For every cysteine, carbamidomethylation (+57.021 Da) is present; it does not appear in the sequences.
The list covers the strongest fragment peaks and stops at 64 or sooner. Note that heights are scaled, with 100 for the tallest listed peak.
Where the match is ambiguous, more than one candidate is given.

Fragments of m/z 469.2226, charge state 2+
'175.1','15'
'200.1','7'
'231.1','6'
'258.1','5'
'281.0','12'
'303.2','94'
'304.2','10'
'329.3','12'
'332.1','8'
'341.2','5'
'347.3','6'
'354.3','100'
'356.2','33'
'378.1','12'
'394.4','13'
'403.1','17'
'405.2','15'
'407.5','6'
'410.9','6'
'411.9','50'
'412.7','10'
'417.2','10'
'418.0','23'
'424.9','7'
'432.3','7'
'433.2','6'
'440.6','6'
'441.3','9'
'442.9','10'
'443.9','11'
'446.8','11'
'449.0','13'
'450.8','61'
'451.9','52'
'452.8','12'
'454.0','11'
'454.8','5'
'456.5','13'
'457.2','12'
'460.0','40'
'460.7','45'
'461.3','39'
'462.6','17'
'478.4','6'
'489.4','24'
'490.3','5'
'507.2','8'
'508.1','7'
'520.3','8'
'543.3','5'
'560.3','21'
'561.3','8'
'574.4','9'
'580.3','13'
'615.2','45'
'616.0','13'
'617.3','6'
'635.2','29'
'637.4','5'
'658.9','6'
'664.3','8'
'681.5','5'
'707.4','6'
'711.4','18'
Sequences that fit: {"DDFAADKR": "near certain"}
Formula: C39H60N12O15
Precursor mass error: +0.6 ppm
Explained intensity: 39%
Cleavages seen: 7 of 7
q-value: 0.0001
Protein: Hydroxymethylglutaryl-CoA synthase (Tb08.11J15.640, Q57YL2)
Organism: Trypanosoma brucei
Residues whose order the peaks leave open: none
Ions assigned: 175.1 = y1, 231.1 = b2, 303.2 = y2, 354.3 = y6++, 378.1 = b3, 411.9 = y7++, 449.0 = b4, 460.0 = precursor-H2O++, 489.4 = y4, 490.3 = y4 isotope, 520.3 = b5, 543.3 = y5-NH3, 560.3 = y5, 561.3 = y5 isotope, 635.2 = b6, 707.4 = y6

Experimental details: Biological source: Trypanosoma brucei brucei TREU927. Experimental condition: strain: TREU927; material: affinity-purified mitoribosomal small subunit assembly intermediate. The enzyme used for digestion was trypsin. The measurements were made on LTQ Orbitrap Elite. Fragment tolerance: 0.5 m/z.